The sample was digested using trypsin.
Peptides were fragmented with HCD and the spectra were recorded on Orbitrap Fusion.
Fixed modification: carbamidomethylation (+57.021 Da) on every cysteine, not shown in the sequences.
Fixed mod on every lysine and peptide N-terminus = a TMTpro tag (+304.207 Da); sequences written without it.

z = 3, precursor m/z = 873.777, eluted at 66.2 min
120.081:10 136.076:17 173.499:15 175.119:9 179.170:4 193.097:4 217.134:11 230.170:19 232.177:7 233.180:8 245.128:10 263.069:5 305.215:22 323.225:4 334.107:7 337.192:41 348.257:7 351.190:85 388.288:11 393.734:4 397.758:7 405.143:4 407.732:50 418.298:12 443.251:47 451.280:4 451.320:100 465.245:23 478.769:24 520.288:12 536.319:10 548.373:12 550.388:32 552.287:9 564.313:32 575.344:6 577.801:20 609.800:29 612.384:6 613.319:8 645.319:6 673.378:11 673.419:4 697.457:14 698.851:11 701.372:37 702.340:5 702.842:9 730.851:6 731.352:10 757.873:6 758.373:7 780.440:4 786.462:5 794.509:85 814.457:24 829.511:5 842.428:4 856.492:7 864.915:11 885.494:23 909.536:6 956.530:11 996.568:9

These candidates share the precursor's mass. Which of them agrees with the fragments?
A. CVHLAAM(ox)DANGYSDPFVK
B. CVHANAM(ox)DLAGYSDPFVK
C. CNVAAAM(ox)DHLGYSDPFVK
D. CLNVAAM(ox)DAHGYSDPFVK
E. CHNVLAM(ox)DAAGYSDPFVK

Option A, CVHLAAM(ox)DANGYSDPFVK. How many b and y ions does each candidate match? 22 for A, 13 for B, 10 for C, 10 for D and 10 for E.

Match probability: 0.99
Assignments: 451.320 y1, 550.388 y2, 697.457 y3, 794.509 y4, 397.758 y4^2, 909.536 y5, 996.568 y6, 465.245 b1, 564.313 b2, 701.372 b3, 351.190 b3^2, 814.457 b4, 407.732 b4^2, 885.494 b5, 443.251 b5^2, 956.530 b6, 478.769 b6^2, 552.287 b7^2, 609.800 b8^2, 645.319 b9^2, 702.340 b10^2, 730.851 b11^2, 536.319 a2, 673.378 a3, 786.462 a4, 217.134 internal PF-CO, 245.128 internal PF, 263.069 internal M(ox)D, 334.107 internal AM(ox)D, 405.143 internal AAM(ox)D, 120.081 immonium F, 136.076 immonium Y, 305.215 cleaved tag, 731.352 b11^2 iso1